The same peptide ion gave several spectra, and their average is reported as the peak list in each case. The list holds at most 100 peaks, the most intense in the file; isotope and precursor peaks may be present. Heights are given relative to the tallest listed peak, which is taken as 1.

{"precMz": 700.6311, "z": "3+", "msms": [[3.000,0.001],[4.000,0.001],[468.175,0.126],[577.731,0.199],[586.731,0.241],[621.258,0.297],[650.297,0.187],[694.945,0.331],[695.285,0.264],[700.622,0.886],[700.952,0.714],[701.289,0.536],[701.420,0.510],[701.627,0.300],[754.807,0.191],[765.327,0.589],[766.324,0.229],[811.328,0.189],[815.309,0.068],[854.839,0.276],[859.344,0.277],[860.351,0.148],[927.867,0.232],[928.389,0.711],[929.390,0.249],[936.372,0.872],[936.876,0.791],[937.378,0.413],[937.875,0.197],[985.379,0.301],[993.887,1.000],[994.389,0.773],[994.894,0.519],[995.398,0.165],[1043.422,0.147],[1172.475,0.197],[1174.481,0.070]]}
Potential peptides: {"IDYSNHEPSEYDNNSTSK": "99%"}
Modifications: none; Bonds covered: 9 of 17; Residues the ladder does not order: N5-E7, P8-S9, N13-K18
Fragment ions:
y17 2+	993.89
parent 3+	700.62
y16 2+	936.37
y16 2+ M+1	936.88
y17 2+ M+1	994.39
parent 3+ M+1	700.95
y8	928.39
y7	765.33
parent 3+ M+2	701.29
y17 2+ M+2	994.89
y16 2+ M+2	937.38
parent-NH3 3+	694.95
y17-NH3 2+	985.38
parent 3+ M+3	701.63
y11 2+	621.26
b7	859.34
y15 2+	854.84
parent-NH3 3+ M+1	695.29
y8 M+1	929.39
b10 2+	586.73
y16-NH3 2+	927.87
y7 M+1	766.32
b10-H2O 2+	577.73
b10	1172.48
y16 2+ M+3	937.88
y14 2+	811.33
y6	650.30
y17 2+ M+3	995.40
b7 M+1	860.35
b9	1043.42
int SNHE	468.18

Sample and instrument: In terms of species, the sample is from Zea mays. Fragmentation | CID.